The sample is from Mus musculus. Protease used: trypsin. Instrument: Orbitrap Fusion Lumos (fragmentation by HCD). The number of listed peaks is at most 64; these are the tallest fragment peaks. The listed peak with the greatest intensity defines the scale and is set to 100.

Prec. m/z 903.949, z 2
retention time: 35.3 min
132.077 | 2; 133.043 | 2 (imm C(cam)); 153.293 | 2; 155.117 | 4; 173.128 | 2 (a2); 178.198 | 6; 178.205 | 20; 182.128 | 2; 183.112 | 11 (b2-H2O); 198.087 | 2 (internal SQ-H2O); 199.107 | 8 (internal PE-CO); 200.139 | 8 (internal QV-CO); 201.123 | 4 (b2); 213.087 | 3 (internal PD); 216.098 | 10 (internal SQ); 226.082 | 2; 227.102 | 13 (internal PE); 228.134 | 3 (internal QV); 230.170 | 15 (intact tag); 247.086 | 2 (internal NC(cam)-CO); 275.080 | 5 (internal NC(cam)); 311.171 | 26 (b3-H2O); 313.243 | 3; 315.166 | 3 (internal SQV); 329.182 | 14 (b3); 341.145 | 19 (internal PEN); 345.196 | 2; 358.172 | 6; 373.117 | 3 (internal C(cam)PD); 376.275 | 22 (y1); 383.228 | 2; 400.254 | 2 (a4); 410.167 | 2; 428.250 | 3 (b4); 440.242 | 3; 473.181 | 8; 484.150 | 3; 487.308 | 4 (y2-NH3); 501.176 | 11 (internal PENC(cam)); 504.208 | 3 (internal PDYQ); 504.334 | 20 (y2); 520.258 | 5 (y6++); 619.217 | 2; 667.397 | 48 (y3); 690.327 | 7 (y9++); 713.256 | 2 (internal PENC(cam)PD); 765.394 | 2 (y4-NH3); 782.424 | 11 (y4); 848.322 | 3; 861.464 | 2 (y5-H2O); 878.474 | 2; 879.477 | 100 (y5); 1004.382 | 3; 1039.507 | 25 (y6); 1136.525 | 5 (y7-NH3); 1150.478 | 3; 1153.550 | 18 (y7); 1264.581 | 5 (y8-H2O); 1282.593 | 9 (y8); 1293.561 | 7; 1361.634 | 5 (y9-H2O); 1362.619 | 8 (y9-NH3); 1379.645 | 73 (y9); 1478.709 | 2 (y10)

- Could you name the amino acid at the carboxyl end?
  K, lysine.

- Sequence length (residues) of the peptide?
  Residue count: 13.

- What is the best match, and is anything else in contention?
  LSQVPENC(cam)PDYQK(tmt)
Certainty: 99%

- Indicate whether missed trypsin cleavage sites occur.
  Zero.

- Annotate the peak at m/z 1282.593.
  m/z 1282.593 corresponds to y8, i.e. the last 8 residues (ENCPDYQK), charge 1+.